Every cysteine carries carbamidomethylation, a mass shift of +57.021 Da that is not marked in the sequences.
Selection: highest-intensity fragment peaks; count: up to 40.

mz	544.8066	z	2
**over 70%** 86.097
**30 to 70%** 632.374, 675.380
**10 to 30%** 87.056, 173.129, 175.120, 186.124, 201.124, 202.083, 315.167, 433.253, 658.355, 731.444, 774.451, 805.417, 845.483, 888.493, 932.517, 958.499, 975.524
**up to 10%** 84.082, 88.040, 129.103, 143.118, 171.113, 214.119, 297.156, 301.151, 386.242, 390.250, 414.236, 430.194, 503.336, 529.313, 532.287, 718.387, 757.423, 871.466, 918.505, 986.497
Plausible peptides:
* VALSSVAQGTR (confident)
PTMs: none; Elemental formula: C45H81N15O16; Calculated monoisotopic mass: 1087.5986 Da; Mass error: +0.1 ppm; Bonds covered: 5 of 10; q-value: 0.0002; Precursor neutral mass: 1087.599 Da
Annotation: 86.097 (imm. L/I), 143.118 (a2), 171.113 (b2), 175.120 (y1), 532.287 (y5), 718.387 (y7), 805.417 (y8), 918.505 (y9)

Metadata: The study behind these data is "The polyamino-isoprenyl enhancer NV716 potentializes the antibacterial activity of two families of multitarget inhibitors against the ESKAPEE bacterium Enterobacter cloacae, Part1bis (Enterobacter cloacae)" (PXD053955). The biological source of the sample is Enterobacter cloacae. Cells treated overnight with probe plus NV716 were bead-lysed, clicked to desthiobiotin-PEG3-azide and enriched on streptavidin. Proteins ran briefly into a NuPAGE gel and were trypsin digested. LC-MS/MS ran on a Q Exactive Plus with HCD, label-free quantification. Sample details: strain: ATCC 23355; material: cell lysate; extract: streptavidin enrichment of click-labelled proteins. Enzyme: trypsin. The instrument was Q Exactive Plus. Fragment peaks have been charge-reduced to 1+ wherever their charge could be determined.